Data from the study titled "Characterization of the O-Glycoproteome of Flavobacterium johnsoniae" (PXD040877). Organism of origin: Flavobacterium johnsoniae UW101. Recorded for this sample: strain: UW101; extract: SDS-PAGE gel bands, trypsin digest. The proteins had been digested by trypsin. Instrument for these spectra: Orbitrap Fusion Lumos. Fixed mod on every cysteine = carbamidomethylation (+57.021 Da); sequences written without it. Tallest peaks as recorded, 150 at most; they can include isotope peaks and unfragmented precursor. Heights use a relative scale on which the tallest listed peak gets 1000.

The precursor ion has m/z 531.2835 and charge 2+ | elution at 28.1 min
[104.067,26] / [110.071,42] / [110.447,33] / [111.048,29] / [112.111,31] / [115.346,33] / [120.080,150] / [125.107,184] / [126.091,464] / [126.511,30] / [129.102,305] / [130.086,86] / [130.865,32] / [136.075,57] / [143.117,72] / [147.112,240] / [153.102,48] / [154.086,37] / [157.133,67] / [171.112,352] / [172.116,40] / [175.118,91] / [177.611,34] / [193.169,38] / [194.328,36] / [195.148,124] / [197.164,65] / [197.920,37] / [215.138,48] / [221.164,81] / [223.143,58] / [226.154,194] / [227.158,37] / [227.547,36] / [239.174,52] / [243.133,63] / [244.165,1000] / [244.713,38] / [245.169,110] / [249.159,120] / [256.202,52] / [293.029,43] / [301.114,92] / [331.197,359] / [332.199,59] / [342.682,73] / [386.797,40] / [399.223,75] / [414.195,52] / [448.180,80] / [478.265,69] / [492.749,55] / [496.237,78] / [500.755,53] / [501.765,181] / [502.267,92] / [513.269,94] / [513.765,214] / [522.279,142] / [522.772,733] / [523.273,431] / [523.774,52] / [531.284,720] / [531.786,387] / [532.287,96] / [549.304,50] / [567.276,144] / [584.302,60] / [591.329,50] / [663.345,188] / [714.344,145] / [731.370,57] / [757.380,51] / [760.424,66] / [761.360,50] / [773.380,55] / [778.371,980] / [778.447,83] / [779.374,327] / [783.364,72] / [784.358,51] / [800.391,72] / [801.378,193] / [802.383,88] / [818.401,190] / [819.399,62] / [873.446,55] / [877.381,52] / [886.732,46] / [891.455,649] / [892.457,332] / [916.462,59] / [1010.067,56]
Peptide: (ac)-KLDNAFSPK (high, 90%)
Elemental formula: C48H76N12O15
Calculated monoisotopic mass: 1060.5553 Da
Error: -2.7 ppm
Bond coverage: 8 of 8
Protein match: TonB-dependent siderophore receptor (Fjoh_2280, A5FHK7)
Location: 476-484
Residues whose order the peaks leave open: none
Fragment matches:
  120.080 immonium F
  129.102 y1-H2O
  130.086 y1-NH3
  143.117 a1
  147.112 y1
  171.112 b1
  172.116 b1 M+1
  226.154 y2-H2O
  227.158 y2-H2O M+1
  244.165 y2
  245.169 y2 M+1
  256.202 a2
  301.114 DNA internal
  331.197 y3
  332.199 y3 M+1
  399.223 b3
  414.195 LDNA internal
  448.180 DNAF internal
  478.265 y4
  496.237 b4-NH3
  513.269 b4
  522.279 prec-H2O^2
  522.772 prec-NH3^2
  523.273 prec-NH3^2 M+1
  523.774 prec-NH3^2 M+2
  531.284 prec^2
  531.786 prec^2 M+1
  532.287 prec^2 M+2
  549.304 y5
  567.276 b5-NH3
  584.302 b5
  663.345 y6
  714.344 b6-NH3
  731.370 b6
  778.371 y7
  779.374 y7 M+1
  800.391 b7-H2O
  801.378 b7-NH3
  802.383 b7-NH3 M+1
  818.401 b7
  819.399 b7 M+1
  873.446 y8-H2O
  891.455 y8
  892.457 y8 M+1